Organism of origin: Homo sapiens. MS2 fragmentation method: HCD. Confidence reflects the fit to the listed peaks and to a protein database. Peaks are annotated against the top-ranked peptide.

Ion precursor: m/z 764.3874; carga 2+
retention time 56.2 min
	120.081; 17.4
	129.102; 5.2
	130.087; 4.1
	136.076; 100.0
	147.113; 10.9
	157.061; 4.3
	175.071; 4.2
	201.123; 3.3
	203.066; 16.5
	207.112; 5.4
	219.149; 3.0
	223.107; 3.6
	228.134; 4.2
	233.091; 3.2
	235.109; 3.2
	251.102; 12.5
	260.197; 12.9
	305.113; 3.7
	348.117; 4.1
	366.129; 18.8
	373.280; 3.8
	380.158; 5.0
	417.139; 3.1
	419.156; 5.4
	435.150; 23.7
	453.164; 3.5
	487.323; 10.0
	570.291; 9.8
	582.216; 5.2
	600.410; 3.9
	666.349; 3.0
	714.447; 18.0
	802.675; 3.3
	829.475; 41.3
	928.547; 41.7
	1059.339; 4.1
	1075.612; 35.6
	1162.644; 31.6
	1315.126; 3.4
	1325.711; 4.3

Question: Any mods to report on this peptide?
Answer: Yes, it carries deamidation on N2.

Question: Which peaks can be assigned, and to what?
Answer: imm(Y) = 136.076; y8 = 928.547; y7 = 829.475; y9 = 1075.612; y10 = 1162.644; b4-H2O = 435.150; b3 = 366.129; y6 = 714.447; imm(F) = 120.081; b2 = 203.066; y2 = 260.197; internal YS = 251.102; y1 = 147.113; y4 = 487.323; internal SF-CO = 207.112; y1-H2O = 129.102; b5-H2O = 582.216; y11 = 1325.711; a2 = 175.071; internal NL = 228.134; y1-NH3 = 130.087; b3-H2O = 348.117; y5 = 600.410; y3 = 373.280; internal YS-CO = 223.107; b4 = 453.164; internal YS-H2O = 233.091; internal SF = 235.109

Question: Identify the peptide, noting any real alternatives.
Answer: SN(deam)YSFVDNLNLLK [very high]

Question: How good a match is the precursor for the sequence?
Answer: The calculated value is m/z 764.3881, and the resulting error is -0.9 ppm.